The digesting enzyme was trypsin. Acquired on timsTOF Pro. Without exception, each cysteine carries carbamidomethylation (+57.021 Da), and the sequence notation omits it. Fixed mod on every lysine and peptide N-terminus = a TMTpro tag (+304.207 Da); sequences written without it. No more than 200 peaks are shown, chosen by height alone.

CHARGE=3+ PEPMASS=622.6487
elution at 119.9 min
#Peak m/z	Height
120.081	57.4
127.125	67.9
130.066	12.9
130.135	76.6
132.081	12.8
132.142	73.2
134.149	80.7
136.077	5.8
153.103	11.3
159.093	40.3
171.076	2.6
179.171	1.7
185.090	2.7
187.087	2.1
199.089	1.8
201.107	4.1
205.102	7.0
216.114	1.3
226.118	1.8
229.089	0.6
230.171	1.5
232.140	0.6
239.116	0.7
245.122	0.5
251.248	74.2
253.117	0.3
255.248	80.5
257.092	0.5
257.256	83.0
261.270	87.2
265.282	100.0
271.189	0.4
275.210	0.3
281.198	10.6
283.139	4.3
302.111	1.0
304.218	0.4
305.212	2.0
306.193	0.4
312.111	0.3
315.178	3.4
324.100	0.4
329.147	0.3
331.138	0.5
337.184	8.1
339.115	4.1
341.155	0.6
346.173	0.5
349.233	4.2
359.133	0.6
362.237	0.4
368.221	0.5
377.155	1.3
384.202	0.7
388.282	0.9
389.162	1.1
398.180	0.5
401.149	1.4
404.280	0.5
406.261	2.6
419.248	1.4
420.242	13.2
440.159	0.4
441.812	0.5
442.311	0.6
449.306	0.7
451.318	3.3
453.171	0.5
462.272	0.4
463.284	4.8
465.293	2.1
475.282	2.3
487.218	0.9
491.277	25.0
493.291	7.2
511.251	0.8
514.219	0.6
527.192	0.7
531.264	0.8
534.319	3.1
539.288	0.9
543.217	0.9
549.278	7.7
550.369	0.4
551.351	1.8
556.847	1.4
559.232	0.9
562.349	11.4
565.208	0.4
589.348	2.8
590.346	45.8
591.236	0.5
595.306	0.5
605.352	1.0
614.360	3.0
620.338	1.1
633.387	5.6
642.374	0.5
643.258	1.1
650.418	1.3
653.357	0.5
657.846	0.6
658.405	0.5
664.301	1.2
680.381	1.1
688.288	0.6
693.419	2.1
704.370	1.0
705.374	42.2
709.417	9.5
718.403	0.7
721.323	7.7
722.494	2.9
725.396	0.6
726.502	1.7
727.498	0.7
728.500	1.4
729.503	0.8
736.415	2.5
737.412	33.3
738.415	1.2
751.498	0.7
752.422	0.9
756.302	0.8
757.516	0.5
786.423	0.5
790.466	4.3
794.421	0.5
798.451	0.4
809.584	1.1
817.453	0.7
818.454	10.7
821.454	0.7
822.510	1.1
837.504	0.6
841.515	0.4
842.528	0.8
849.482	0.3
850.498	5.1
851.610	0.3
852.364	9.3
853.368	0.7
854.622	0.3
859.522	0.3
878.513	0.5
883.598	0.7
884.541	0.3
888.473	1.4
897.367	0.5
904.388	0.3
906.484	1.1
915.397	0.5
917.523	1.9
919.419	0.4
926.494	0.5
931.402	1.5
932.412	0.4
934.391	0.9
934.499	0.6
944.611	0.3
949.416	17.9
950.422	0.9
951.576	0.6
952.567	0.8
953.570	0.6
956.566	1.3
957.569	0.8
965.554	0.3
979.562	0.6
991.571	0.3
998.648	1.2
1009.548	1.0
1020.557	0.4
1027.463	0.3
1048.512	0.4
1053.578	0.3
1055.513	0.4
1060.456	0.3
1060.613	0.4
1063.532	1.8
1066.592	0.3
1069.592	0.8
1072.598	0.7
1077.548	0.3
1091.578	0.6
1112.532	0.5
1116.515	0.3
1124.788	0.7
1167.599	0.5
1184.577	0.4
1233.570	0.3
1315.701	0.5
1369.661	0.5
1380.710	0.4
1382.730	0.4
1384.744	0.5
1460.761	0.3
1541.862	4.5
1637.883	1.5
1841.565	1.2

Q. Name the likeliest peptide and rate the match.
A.
- TSPDLVPMGDWTSR: secure, 99%

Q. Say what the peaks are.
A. 549.278 y4+, 664.301 y5+, 721.323 y6+, 852.364 y7+, 949.416 y8+, 406.261 b1+, 493.291 b2+, 590.346 b3+, 705.374 b4+, 818.454 b5+, 917.523 b6+, 245.122 y2-NH3+, 346.173 y3-NH3+, 531.264 y4-H2O+, 931.402 y8-H2O+, 475.282 b2-H2O+, 465.293 a2+, 562.349 a3+, 359.133 internal GDW, 401.149 internal PMGD, 159.093 imm. W, 305.212 intact tag, 127.125 reporter, 130.135 reporter, 132.142 reporter, 134.149 reporter, 853.368 y7+ 13C, 932.412 y8-H2O+ 13C, 950.422 y8+ 13C

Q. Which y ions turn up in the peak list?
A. y4, y5, y6, y7 and y8.

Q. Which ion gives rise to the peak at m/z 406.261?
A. The ion b1+ accounts for m/z 406.261: the first residue (T), charge 1+.

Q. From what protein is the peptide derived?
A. AP-2 complex subunit alpha (Ap2a2, A0A9J7JKZ4), residues 178 to 191; number of other genes with the same peptide: 1.